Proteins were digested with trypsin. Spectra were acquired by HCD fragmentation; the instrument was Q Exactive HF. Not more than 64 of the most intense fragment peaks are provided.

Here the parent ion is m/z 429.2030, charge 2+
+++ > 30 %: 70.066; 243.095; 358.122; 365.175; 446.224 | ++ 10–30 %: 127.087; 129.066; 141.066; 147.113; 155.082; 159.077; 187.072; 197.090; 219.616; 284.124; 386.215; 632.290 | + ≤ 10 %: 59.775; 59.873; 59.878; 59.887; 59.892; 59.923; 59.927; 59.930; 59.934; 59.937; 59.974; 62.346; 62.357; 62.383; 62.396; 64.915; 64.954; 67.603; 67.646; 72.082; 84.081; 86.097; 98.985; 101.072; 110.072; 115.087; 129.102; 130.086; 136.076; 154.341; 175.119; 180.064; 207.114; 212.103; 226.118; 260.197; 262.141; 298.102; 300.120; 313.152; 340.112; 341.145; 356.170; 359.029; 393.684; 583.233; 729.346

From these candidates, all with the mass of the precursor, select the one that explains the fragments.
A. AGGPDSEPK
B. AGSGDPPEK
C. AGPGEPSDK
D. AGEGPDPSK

Choice C, AGPGEPSDK. How many b and y ions does each candidate match? 5 for A, 5 for B, 9 for C and 6 for D.

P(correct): 99%
Explained peaks: 365.18 is y7^2+ | 70.07 is Imm-P | 446.22 is y4 | 632.29 is y6 | 187.07 is int. GE | 159.08 is int. GE-CO | 155.08 is int. GP | 284.12 is int. PGE | 127.09 is int. GP-CO | 147.11 is y1 | 129.07 is b2 | 130.09 is y1-NH3 | 84.08 is Imm-K-NH3 | 129.10 is y1-H2O | 101.07 is a2 | 262.14 is y2 | 393.68 is y8^2+ | 300.12 is int. PSD | 341.15 is int. GPGE | 212.10 is int. GPG | 356.17 is y7-H2O^2+ | 583.23 is int. PGEPSD | 729.35 is y7 | 226.12 is b3